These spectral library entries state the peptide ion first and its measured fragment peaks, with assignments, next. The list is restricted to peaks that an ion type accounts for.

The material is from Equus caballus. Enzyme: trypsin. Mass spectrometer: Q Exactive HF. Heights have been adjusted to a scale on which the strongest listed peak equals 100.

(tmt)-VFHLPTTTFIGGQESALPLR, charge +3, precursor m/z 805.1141
[110.071, 17%] Imm-H
[120.081, 14%] Imm-F
[171.112, 11%] int IG
[175.119, 17%] y1
[181.097, 8%] int PT-H2O
[199.107, 15%] int PT
[230.170, 9%] whole tag
[307.186, 28%] b3++
[329.238, 18%] b1
[363.728, 19%] b4++
[368.228, 16%] y3-NH3
[385.255, 26%] y3
[453.773, 11%] b6-H2O++
[462.778, 11%] b6++
[476.306, 45%] b2
[498.339, 8%] y4
[504.297, 8%] b7-H2O++
[554.820, 26%] b8-H2O++
[569.376, 8%] y5
[585.370, 20%] a3
[613.365, 100%] b3
[656.407, 22%] y6
[698.454, 14%] a4
[726.449, 90%] b4
[785.450, 12%] y7
[970.530, 23%] y9
[1027.552, 96%] y10
[1140.635, 38%] y11
[1287.704, 17%] y12
[1388.753, 10%] y13
[1489.799, 7%] y14
Chance of being right: 0.99

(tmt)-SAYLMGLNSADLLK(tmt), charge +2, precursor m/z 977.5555
[230.170, 100%] whole tag
[289.207, 8%] a1
[317.202, 26%] b1
[360.244, 16%] a2
[376.275, 76%] y1
[388.239, 47%] b2
[489.359, 25%] y2
[523.307, 21%] a3
[551.302, 80%] b3
[602.443, 48%] y3
[636.391, 13%] a4
[664.386, 64%] b4
[717.469, 17%] y4
[788.507, 10%] y5
[795.426, 33%] b5
[852.448, 34%] b6
[875.539, 16%] y6
[937.536, 6%] a7
[965.532, 19%] b7
[968.552, 7%] precursor-H2O++
[969.046, 11%] precursor-NH3++
[989.582, 22%] y7
[1079.576, 14%] b8
[1102.666, 8%] y8
[1159.688, 32%] y9
[1166.608, 7%] b9
[1290.728, 22%] y10
[1352.671, 29%] b11
[1403.813, 13%] y11
[1465.756, 10%] b12
[1566.878, 7%] y12
[1578.840, 7%] b13
Chance of being right: 0.99

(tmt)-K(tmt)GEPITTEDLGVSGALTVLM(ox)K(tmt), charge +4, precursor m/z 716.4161
[230.170, 32%] whole tag
[376.275, 52%] y1
[459.312, 29%] y2-CH4SO
[492.318, 13%] b5++
[523.311, 26%] y2
[542.842, 9%] b6++
[572.396, 35%] y3-CH4SO
[593.365, 8%] b7++
[636.395, 30%] y3
[657.886, 15%] b8++
[671.465, 13%] y4-CH4SO
[735.463, 9%] y4
[771.942, 28%] b10++
[772.512, 15%] y5-CH4SO
[800.452, 100%] b11++
[836.511, 11%] y5
[849.986, 15%] b12++
Chance of being right: 0.99

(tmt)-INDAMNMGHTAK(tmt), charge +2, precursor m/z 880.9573
[110.072, 10%] Imm-H
[230.170, 100%] whole tag
[315.259, 8%] a1
[343.254, 9%] b1
[376.275, 34%] y1
[447.312, 21%] y2
[548.360, 12%] y3
[572.323, 24%] b3
[643.361, 7%] b4
[742.441, 7%] y5
[872.455, 6%] precursor-NH3++
[888.444, 8%] b6
[1076.506, 5%] b8
[1189.600, 6%] y9
Chance of being right: 0.99